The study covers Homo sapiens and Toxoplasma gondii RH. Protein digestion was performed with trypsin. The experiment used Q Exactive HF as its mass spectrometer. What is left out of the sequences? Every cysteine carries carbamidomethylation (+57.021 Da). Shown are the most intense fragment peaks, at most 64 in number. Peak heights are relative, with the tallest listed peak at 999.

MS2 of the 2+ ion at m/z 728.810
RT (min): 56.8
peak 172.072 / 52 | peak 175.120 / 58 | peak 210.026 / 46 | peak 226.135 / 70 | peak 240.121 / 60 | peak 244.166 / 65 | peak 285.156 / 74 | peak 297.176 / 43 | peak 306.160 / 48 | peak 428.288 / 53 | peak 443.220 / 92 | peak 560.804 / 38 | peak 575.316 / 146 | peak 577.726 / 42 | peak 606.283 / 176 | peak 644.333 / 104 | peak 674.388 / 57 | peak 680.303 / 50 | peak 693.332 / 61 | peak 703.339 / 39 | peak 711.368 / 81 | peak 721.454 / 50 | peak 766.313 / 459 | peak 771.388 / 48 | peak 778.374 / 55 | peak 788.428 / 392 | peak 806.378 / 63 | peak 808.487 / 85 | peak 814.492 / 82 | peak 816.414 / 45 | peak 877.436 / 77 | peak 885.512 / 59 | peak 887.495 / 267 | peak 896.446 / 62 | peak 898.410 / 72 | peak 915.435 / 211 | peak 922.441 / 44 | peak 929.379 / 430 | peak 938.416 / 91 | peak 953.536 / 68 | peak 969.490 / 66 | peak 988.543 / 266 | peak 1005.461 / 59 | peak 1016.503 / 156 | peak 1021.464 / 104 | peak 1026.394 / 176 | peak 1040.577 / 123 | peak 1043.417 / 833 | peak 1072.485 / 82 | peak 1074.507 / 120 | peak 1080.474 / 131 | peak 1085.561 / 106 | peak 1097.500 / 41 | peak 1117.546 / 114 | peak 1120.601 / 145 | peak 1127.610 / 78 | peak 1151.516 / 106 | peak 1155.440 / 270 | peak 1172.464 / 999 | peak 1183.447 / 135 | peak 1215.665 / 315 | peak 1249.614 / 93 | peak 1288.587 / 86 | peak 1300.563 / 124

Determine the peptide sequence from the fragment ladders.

The precursor at m/z 728.810 with charge 2+ has a neutral mass of 1455.605 Da.

y ladder (C-terminus first), start = water + proton (19.018):
y1 175.120: +156.102 = R
y2 306.160: +131.040 = M
y3 443.220: +137.060 = H
y4 606.283: +163.063 = Y
y5 766.313: +160.030 = C(+57.02)
y6 929.379: +163.066 = Y
y7 1043.417: +114.038 = N
y8 1172.464: +129.047 = E
From the last y ion to the intact peptide (MH+): 284.15 = a gap that fits Q + R (order open)

b series, N-terminal residue first, counted from a proton (1.007):
b2 172.072: +171.065 = a gap that fits G + N (order open)
b3 285.156: +113.084 = L/I

Partial sequence: [171.065]LENYCYHMR. Read L as L or I.

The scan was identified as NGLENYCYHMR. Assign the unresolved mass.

The gap of 171.065 is NG, calculated 171.064.
Total: 1455.602 Da calculated, 1455.605 Da from the precursor.

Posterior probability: 99%
Fragment ions:
- 172.072: b2
- 175.120: y1
- 285.156: b3
- 306.160: y2
- 443.220: y3
- 577.726: y8-H2O(2+)
- 606.283: y4
- 766.313: y5
- 929.379: y6
- 1026.394: y7-NH3
- 1043.417: y7
- 1155.440: y8-NH3
- 1172.464: y8